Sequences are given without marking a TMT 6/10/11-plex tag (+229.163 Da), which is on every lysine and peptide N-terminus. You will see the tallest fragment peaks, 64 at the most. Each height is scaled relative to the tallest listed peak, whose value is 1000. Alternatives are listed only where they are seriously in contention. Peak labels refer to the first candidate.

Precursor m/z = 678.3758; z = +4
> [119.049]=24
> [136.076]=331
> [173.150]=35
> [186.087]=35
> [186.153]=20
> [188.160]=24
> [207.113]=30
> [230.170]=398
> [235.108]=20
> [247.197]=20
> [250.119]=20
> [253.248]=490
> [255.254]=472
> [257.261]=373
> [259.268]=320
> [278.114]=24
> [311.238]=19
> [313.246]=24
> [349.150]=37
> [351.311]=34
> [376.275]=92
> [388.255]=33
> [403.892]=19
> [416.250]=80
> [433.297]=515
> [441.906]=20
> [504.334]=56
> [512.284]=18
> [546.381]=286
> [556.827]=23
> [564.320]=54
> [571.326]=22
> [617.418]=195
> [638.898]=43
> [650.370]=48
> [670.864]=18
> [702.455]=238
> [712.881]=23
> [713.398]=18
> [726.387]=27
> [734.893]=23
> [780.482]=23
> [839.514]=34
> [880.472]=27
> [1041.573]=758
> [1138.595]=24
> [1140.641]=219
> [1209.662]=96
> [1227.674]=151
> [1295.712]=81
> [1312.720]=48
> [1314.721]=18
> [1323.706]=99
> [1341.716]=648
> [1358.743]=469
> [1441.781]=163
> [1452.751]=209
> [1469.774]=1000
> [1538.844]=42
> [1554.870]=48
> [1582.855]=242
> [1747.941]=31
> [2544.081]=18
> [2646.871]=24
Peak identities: 376.275 -> y1 +K; 433.297 -> y2 +G; 546.381 -> y3 +I; 617.418 -> y4 +A; 780.482 -> y5 +Y; 702.455 -> b2 +KD; 839.514 -> b3 +H; 1041.573 -> b5 +SD; 1140.641 -> b6 +V; 1227.674 -> b7 +S; 1341.716 -> b8 +N; 1469.774 -> b9 +Q; 1582.855 -> b10 +L; 512.284 -> b5-H2O(2+); 1209.662 -> b7-H2O; 1323.706 -> b8-H2O; 1452.751 -> b9-NH3; 726.387 -> b9-H2O(2+); 1441.781 -> a9; 1554.870 -> a10; 186.087 -> AN internal; 207.113 -> YA-CO internal; 235.108 -> YA internal; 250.119 -> NY-CO internal; 278.114 -> NY internal; 349.150 -> YAN internal; 136.076 -> immonium Y; 230.170 -> cleaved tag
Candidate: KDHSDVSNQLYANYAIGK
ID confidence: 99%
Calculated mass: 2709.4695 Da
Mass error: +1.7 ppm
Matched intensity: 66%
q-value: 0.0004

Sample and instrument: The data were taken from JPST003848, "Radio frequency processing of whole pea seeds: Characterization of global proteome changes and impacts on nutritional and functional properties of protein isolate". This sample is of Lathyrus oleraceus subsp. oleraceus origin. Sample details: material: seed protein isolate. enzyme=trypsin. The instrument in this experiment was Q Exactive.